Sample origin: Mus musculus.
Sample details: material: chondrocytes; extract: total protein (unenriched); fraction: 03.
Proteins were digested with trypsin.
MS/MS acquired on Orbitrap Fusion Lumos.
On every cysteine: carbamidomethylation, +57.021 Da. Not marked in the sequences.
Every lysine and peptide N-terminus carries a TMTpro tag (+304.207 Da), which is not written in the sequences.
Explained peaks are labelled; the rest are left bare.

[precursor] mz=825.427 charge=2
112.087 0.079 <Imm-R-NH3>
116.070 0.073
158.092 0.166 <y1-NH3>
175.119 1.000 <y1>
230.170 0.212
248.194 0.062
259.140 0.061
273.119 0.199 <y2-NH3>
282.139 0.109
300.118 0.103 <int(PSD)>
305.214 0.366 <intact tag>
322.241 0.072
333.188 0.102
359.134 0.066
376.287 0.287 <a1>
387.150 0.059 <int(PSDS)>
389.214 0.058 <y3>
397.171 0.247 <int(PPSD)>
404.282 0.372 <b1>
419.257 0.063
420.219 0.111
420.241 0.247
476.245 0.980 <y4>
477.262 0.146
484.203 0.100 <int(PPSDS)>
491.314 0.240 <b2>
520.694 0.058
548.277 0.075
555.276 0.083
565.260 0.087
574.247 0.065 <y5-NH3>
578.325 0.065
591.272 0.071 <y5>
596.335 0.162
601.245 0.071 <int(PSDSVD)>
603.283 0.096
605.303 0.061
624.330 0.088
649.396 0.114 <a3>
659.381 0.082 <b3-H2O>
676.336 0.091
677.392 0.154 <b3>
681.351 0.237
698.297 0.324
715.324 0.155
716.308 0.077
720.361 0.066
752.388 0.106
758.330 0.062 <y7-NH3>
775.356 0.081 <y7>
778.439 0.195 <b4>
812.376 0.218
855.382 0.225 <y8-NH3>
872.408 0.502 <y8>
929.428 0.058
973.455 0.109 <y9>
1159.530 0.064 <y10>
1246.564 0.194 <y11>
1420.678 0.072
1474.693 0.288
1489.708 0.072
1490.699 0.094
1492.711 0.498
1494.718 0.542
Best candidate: VSWTPPSDSVDR [confident, 99%]
Chemical formula: C66[13C]7H113N17[15N]2O24; Intensity explained: 56%; Backbone bonds with an ion: 9 of 11; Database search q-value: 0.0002; Protein match: Collagen alpha-1(XII) chain (Col12a1, Q60847); Position in protein: 1403-1414; Organism: Mus musculus; Observed mass: 1648.839 Da; Stretches of unproven order: P6-S7, V10-D11